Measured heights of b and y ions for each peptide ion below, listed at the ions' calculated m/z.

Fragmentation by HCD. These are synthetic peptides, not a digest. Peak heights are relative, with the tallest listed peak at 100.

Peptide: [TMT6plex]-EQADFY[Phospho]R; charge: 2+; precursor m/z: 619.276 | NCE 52
(175.1190, 100) "y1",
(359.2128, 66) "b1",
(418.1486, 11) "y2",
(487.2714, 49) "b2",
(558.3085, 15) "b3",
(565.2170, 36) "y3",
(673.3354, 53) "b4",
(680.2440, 2) "y4",
(751.2811, 2) "y5",
(820.4039, 2) "b5"

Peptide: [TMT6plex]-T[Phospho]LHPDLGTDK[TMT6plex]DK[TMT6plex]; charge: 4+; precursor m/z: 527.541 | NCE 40
(331.1672, 16) "b3 2+",
(376.2757, 71) "y1",
(411.1842, 16) "b1",
(424.7839, 39) "y3 2+",
(437.2071, 22) "b5 2+",
(482.2974, 18) "y4 2+",
(482.9450, 19) "y9 3+",
(491.3027, 11) "y2",
(524.2683, 7) "b2",
(532.8212, 22) "y5 2+",
(561.3320, 100) "y6 2+",
(617.8740, 91) "y7 2+",
(661.3272, 21) "b3",
(675.3875, 71) "y8 2+",
(723.9139, 48) "y9 2+"

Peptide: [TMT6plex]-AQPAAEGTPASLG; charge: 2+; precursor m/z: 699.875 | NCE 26
(189.1234, 3) "y2",
(276.1554, 5) "y3",
(429.2659, 10) "b2",
(444.2453, 50) "y5",
(545.2930, 1) "y6",
(597.3558, 7) "b4",
(668.3929, 17) "b5",
(797.4355, 18) "b6",
(854.4570, 9) "b7",
(955.5046, 100) "b8",
(1123.5945, 5) "b10",
(1210.6266, 3) "b11"

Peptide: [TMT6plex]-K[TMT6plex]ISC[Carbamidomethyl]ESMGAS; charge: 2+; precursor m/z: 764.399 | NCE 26
(177.0870, 1) "y2",
(234.1084, 1) "y3",
(365.1489, 2) "y4",
(452.1810, 1) "y5",
(538.8124, 18) "b5 2+",
(582.3284, 32) "b6 2+",
(587.4281, 4) "b1",
(647.8486, 42) "b7 2+",
(676.3594, 72) "b8 2+",
(700.5121, 3) "b2",
(711.8779, 100) "b9 2+",
(787.5442, 2) "b3",
(1076.6174, 3) "b5",
(1163.6494, 3) "b6",
(1294.6899, 2) "b7",
(1351.7114, 1) "b8"

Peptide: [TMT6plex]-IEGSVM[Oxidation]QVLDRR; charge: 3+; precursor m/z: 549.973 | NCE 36
(166.1137, 100) "y2 2+",
(175.1190, 17) "y1",
(223.6271, 1) "y3 2+",
(280.1692, 2) "y4 2+",
(329.7034, 2) "y5 2+",
(331.2201, 11) "y2",
(343.2543, 5) "b1",
(393.7327, 4) "y6 2+",
(446.2470, 2) "y3",
(472.2969, 6) "b2",
(529.3184, 58) "b3",
(559.3311, 4) "y4",
(588.8113, 1) "y10 2+",
(616.3503, 28) "b4",
(653.3326, 1) "y11 2+",
(658.3995, 2) "y5",
(715.4188, 36) "b5",
(737.4003, 2) "b11 2+",
(786.4581, 2) "y6",
(862.4542, 4) "b6",
(990.5128, 2) "b7",
(1317.6921, 4) "b10"

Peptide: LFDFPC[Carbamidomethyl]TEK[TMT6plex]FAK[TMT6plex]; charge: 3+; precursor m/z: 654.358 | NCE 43
(261.1598, 45) "b2",
(376.1867, 74) "b3",
(376.2757, 76) "y1",
(447.3128, 38) "y2",
(476.3232, 27) "y4 2+",
(540.8445, 20) "y5 2+",
(591.3683, 40) "y6 2+",
(594.3813, 36) "y3",
(671.3837, 54) "y7 2+",
(719.9100, 100) "y8 2+",
(793.4443, 16) "y9 2+",
(850.9578, 6) "y10 2+",
(951.6392, 5) "y4"

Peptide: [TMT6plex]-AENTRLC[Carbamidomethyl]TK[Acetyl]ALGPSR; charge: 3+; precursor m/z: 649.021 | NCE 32
(175.1190, 100) "y1",
(301.2073, 18) "b1",
(359.2037, 19) "y3",
(401.2245, 23) "b5 2+",
(416.2252, 56) "y4",
(430.2499, 41) "b2",
(436.2534, 13) "y8 2+",
(529.3093, 27) "y5",
(544.2928, 16) "b3",
(600.3464, 58) "y6",
(645.3405, 26) "b4",
(673.3584, 33) "b9 2+",
(708.8770, 62) "b10 2+",
(758.4067, 24) "y13 2+",
(765.4190, 29) "b11 2+",
(770.4519, 32) "y7",
(793.9297, 47) "b12 2+",
(822.9279, 14) "y14 2+",
(871.4996, 21) "y8",
(885.9721, 29) "b14 2+",
(1031.5303, 14) "y9",
(1144.6143, 17) "y10"